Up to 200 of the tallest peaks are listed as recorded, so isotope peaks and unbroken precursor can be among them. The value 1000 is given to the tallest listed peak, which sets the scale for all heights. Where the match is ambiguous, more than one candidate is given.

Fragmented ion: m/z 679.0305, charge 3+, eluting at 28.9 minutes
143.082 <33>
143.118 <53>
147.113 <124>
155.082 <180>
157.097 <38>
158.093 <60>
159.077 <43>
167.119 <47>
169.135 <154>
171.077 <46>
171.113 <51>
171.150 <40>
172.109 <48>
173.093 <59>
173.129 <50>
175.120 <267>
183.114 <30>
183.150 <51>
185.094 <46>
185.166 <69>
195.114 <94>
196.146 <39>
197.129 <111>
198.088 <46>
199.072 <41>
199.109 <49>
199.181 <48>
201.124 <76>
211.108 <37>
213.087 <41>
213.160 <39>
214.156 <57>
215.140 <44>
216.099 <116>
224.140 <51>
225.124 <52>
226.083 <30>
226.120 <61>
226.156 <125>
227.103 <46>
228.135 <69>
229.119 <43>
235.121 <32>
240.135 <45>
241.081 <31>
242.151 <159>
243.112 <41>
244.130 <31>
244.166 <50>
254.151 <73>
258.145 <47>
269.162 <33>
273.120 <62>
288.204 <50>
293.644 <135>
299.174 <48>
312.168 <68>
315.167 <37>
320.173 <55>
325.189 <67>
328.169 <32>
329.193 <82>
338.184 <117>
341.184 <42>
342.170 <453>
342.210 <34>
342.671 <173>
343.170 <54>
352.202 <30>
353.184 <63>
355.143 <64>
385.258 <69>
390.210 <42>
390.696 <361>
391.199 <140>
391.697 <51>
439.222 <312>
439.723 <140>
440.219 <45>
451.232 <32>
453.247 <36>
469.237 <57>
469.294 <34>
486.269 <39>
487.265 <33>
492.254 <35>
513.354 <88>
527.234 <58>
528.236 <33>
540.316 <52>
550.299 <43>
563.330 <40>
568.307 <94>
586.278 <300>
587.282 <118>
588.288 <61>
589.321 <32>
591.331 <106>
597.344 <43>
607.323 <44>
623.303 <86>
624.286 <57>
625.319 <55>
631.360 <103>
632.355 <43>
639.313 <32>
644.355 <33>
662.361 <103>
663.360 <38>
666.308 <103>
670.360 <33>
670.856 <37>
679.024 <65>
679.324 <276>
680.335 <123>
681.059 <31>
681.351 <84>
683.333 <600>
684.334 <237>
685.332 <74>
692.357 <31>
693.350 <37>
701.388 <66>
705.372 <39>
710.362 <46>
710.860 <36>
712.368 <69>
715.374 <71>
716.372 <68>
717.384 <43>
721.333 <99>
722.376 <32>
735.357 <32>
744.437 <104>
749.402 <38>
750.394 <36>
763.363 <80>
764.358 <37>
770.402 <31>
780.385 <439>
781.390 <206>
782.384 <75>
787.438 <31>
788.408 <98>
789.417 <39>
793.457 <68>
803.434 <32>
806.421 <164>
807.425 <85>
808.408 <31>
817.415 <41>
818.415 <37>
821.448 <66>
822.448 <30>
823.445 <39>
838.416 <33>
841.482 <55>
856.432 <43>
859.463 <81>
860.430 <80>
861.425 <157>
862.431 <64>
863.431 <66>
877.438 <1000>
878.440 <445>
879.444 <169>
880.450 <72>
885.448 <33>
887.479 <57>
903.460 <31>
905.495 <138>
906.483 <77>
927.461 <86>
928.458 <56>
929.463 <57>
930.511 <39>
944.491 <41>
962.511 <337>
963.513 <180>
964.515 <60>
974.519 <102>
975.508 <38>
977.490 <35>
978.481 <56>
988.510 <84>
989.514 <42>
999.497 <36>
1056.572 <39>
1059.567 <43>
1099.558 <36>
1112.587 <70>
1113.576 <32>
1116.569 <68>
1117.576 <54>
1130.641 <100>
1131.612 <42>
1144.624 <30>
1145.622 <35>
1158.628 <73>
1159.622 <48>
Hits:
* VTHPGVASGVGPVPPPPC[Carbamidomethyl]PGR	99%
Formula: C90H143N27O25S
Theoretical neutral mass: 2034.0469 Da
Explained intensity: 59%
Bonds covered: 16 of 20
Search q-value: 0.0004
Protein: Alpha-2-HS-glycoprotein (AHSG, O70159)
Protein positions: 332-352
Organism: Cavia porcellus
Fragment matches: 143.118 [int VA-CO], 155.082 [int PG], 157.097 [int GV], 158.093 [y1-NH3], 159.077 [int AS], 167.119 [int PP-CO], 169.135 [int PV-CO], 171.113 [int VA], 173.129 [a2], 175.120 [y1], 183.114 [b2-H2O], 195.114 [int PP], 197.129 [int PV], 198.088 [int ASG-H2O], 201.124 [b2], 216.099 [int ASG], 226.120 [int SGV-H2O], 228.135 [int GVA], 235.121 [int HP], 240.135 [int VAS-H2O], 244.130 [int SGV], 254.151 [int PGV], 258.145 [int VAS], 293.644 [y5++], 312.168 [y3-NH3], 315.167 [int GVAS], 320.173 [b3-H2O], 325.189 [int PGVA], 329.193 [y3], 338.184 [b3], 342.170 [y6++], 342.671 [y6++ isotope], 343.170 [y6++ 2nd isotope], 355.143 [int PPC[Carbamidomethyl]], 390.696 [y7++], 391.199 [y7++ isotope], 391.697 [y7++ 2nd isotope], 439.222 [y8++], 439.723 [y8++ isotope], 453.247 [b10++], 492.254 [b5], 563.330 [a6], 586.278 [y5], 587.282 [y5 isotope], 588.288 [y5 2nd isotope], 591.331 [b6], 644.355 [b7-H2O], 662.361 [b7], 663.360 [b7 isotope], 666.308 [y6-NH3], 679.024 [parent+++], 683.333 [y6], 684.334 [y6 isotope], 685.332 [y6 2nd isotope], 749.402 [b8], 763.363 [y7-NH3], 780.385 [y7], 781.390 [y7 isotope], 788.408 [b9-H2O], 789.417 [b9-H2O isotope], 806.421 [b9], 807.425 [b9 isotope], 877.438 [y8], 878.440 [y8 isotope], 879.444 [y8 2nd isotope], 880.450 [y8 3rd isotope], 887.479 [b10-H2O], 905.495 [b10], 944.491 [b11-H2O], 962.511 [b11], 963.513 [b11 isotope], 964.515 [b11 2nd isotope], 1059.567 [b12], 1130.641 [a13], 1158.628 [b13], 1159.622 [b13 isotope]

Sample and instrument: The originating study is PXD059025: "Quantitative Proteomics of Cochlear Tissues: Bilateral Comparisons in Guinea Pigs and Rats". The study's record names Rattus norvegicus and Cavia porcellus. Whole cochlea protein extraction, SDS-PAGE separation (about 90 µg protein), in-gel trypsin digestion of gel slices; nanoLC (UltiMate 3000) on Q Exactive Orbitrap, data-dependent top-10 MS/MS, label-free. The sample: run type: fraction series; material: cochlea (whole tissue); health: healthy; extract: SDS-PAGE in-gel trypsin digest; fraction: gel slice 3. Proteins were proteolysed with trypsin. Note that the data were acquired on Q Exactive with HCD fragmentation.